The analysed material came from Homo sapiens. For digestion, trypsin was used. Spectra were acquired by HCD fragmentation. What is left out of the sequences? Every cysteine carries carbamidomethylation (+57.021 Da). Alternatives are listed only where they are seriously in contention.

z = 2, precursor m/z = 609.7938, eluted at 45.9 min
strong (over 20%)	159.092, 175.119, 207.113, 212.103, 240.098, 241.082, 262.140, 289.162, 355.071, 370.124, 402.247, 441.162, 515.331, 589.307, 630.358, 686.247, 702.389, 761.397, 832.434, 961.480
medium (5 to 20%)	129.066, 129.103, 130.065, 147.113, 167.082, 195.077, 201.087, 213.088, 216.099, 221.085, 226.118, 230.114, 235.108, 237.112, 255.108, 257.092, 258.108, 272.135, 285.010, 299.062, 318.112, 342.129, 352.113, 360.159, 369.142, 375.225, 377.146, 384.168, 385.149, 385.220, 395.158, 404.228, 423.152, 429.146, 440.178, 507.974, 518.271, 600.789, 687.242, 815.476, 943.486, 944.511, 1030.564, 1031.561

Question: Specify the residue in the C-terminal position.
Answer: Arginine [R].

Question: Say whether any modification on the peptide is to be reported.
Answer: None to report.

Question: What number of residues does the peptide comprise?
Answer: A total of 10 residues.

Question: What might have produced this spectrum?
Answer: QEEAMDLINR - 0.99

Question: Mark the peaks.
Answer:
| m/z | ion |
|---|---|
| 175.119 | y1 |
| 201.087 | internal-EA |
| 230.114 | a2 |
| 240.098 | b2-H2O |
| 241.082 | b2-NH3 |
| 258.108 | b2 |
| 272.135 | y2-NH3 |
| 289.162 | y2 |
| 318.112 | internal-AMD |
| 360.159 | internal-MDL |
| 369.142 | b3-H2O |
| 370.124 | b3-NH3 |
| 385.220 | y3-NH3 |
| 402.247 | y3 |
| 440.178 | b4-H2O |
| 441.162 | b4-NH3 |
| 515.331 | y4 |
| 600.789 | p-H2O^2+ |
| 630.358 | y5 |
| 686.247 | b6-H2O |
| 761.397 | y6 |
| 832.434 | y7 |
| 961.480 | y8 |

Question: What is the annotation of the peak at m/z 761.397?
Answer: Assignment for m/z 761.397: y6, i.e. the last 6 residues (MDLINR), charge 1+.